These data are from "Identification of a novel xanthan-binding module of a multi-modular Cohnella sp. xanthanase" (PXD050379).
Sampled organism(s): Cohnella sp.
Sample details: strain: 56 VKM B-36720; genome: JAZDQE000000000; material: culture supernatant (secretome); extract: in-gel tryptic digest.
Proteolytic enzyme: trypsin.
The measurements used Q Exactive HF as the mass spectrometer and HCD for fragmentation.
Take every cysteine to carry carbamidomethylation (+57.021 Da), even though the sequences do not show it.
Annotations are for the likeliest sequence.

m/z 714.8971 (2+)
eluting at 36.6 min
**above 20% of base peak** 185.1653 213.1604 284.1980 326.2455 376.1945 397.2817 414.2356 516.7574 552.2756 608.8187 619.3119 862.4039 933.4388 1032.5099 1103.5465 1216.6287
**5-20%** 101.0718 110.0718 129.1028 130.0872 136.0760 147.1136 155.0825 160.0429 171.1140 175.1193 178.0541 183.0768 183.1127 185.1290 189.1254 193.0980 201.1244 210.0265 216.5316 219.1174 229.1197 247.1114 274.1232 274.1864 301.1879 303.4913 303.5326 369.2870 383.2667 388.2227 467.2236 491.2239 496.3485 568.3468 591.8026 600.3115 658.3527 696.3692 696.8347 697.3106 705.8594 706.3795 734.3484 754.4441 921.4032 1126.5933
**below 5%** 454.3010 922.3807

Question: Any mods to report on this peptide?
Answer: None to report.

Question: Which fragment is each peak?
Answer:
175.1193	y1 +R
376.1945	y3 +SN
491.2239	y4 +D
619.3119	y5 +K
734.3484	y6 +D
862.4039	y7 +Q
933.4388	y8 +A
467.2236	y8^2
1032.5099	y9 +V
516.7574	y9^2
1103.5465	y10 +A
552.2756	y10^2
1216.6287	y11 +I
608.8187	y11^2
658.3527	y12^2 +V
213.1604	b2 +LV
326.2455	b3 +I
397.2817	b4 +A
496.3485	b5 +V
600.3115	y11-NH3^2
185.1653	a2
369.2870	a4
706.3795	prec-NH3^2
171.1140	internal AV
185.1290	internal IA
284.1980	internal VIA
383.2667	internal VIAV
101.0718	imm. Q

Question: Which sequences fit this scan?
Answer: LVIAVAQDKDSNR - 0.99

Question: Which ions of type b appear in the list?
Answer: b2, b3, b4 and b5.